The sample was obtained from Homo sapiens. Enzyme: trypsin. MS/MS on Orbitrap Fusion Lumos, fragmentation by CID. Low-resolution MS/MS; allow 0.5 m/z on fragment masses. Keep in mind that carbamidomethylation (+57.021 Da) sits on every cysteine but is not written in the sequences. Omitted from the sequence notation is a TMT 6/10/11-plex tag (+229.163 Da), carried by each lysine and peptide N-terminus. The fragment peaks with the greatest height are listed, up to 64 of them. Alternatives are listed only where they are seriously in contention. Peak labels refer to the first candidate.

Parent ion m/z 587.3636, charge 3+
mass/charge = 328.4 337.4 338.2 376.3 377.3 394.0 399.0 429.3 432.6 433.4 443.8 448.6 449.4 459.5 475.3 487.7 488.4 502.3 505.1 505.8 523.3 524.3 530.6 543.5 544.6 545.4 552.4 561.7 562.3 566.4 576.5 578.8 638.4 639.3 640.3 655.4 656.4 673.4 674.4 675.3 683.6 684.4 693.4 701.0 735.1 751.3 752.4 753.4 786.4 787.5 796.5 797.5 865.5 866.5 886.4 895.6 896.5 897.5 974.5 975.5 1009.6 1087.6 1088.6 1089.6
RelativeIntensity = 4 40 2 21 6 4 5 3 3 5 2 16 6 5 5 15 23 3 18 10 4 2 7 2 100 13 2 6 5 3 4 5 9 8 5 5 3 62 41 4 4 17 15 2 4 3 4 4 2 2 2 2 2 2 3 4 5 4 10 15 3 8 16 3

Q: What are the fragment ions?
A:
| m/z | ion |
|---|---|
| 337.4 | y4^2 |
| 376.3 | y1 |
| 377.3 | y1 iso1 |
| 475.3 | y2 |
| 487.7 | y7^2 or b8^2 |
| 544.6 | b9^2 |
| 576.5 | y3 |
| 673.4 | y4 |
| 693.4 | b12^2 |
| 974.5 | b8 or y7 |
| 1087.6 | b9 |

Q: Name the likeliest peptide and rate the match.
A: TGVSIVMGIPTVK
Probability correct: 99%

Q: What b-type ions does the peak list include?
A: b9 and b12.

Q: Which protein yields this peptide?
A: Alpha-1,3-mannosyl-glycoprotein 4-beta-N-acetylglucosaminyltransferase A (MGAT4A, Q9UM21), residues 133 to 145.